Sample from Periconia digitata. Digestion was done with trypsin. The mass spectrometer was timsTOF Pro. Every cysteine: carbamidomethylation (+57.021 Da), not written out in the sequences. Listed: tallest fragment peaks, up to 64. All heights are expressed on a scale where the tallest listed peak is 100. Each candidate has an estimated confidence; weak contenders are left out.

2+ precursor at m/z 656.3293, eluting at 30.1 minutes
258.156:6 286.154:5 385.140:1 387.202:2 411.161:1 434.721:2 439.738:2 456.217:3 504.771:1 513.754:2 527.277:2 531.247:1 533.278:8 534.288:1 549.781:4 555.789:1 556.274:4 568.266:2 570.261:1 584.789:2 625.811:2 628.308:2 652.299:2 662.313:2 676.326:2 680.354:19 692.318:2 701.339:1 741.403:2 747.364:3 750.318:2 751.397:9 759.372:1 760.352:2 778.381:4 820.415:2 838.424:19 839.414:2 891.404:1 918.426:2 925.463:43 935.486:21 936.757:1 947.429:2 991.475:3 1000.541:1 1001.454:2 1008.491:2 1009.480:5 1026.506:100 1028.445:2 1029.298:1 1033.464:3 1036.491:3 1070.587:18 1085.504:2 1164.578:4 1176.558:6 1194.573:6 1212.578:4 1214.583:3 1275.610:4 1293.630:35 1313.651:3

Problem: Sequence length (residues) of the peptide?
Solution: 12 residues.

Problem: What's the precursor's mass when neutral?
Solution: Multiplying (m/z − 1.00728) by 2 gives a neutral mass of 1310.644 Da.

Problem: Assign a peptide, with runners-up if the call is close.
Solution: VWTSSAFSALDK - 0.99

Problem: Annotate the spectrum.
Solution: 258.16 = a2, 286.15 = b2, 387.20 = b3, 456.22 = b4-H2O, 513.75 = y10++, 680.35 = y6, 751.40 = y7, 820.42 = y8-H2O, 838.42 = y8, 925.46 = y9, 1008.49 = y10-H2O, 1009.48 = y10-NH3, 1026.51 = y10, 1194.57 = y11-H2O, 1212.58 = y11

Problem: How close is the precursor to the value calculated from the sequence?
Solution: The expected m/z is 656.3326, making the error -5.0 ppm.

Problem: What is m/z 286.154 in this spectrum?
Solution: The peak at m/z 286.154 is b2: the first 2 residues (VW), charge 1+.